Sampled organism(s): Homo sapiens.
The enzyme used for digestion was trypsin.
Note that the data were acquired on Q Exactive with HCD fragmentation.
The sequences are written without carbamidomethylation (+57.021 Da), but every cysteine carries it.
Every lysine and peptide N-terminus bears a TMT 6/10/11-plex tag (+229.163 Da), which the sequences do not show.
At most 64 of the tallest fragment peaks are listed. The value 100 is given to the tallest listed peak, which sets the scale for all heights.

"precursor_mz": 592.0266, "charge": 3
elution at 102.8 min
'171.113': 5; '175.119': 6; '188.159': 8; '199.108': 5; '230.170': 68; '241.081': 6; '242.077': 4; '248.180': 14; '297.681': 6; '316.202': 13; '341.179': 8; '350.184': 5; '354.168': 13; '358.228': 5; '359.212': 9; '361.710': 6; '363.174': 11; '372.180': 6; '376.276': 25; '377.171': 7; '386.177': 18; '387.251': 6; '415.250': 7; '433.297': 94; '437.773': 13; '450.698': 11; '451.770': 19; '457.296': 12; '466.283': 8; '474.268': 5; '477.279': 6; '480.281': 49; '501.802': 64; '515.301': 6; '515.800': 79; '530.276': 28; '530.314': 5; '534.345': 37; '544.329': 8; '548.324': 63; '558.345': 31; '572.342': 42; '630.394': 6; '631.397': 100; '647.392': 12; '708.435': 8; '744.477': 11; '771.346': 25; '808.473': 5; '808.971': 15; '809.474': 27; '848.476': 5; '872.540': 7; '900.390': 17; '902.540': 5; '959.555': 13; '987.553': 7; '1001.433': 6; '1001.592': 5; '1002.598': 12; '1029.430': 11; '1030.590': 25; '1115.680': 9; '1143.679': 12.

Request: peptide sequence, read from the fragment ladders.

Taking the precursor at m/z 592.0266 with its charge of 3+, we get a neutral mass of 1773.058 Da.

y series, reading in from the C-terminus, initial value water plus a proton (19.018):
y1 376.276: +357.258 = K(+229.16)
y2 433.297: +57.021 = G
y3 534.345: +101.048 = T
y4 631.397: +97.052 = P
y5 744.477: +113.080 = L/I
y(n) 872.540: +128.063 = a gap that could be Q, or A + G
Last y -> MH+ (whole peptide): 901.53 = residues not identified by this step

Series: b; read from: N-terminus; start: a proton (1.007):
b1 359.212: +358.205 = E with the terminal +229.16
b(n) 902.540: +543.328 = a gap that could be K(+229.16) + W
b(n) 959.555: +57.015 = G
b(n) 1030.590: +71.035 = A
b(n) 1143.679: +113.089 = L/I

That gives E(543.328 Da)GALPTGK; these steps do not settle the rest. Read L as L or I.

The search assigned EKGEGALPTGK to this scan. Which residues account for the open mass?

K(+229.16)GE accounts for the 543.328 gap (calc. 543.322).
Peptide mass: 1773.060 Da (calculated).

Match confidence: 99%
Identified fragments: 376.276 is y1 | 433.297 is y2 | 534.345 is y3 | 631.397 is y4 | 316.202 is y4++ | 744.477 is y5 | 872.540 is y7 | 708.435 is y10++ | 359.212 is b1 | 387.251 is b3++ | 902.540 is b4 | 451.770 is b4++ | 959.555 is b5 | 480.281 is b5++ | 1030.590 is b6 | 515.800 is b6++ | 1143.679 is b7 | 572.342 is b7++ | 1002.598 is a6 | 1115.680 is a7 | 171.113 is internal PT-CO | 199.108 is internal PT | 544.329 is internal KGE | 230.170 is whole tag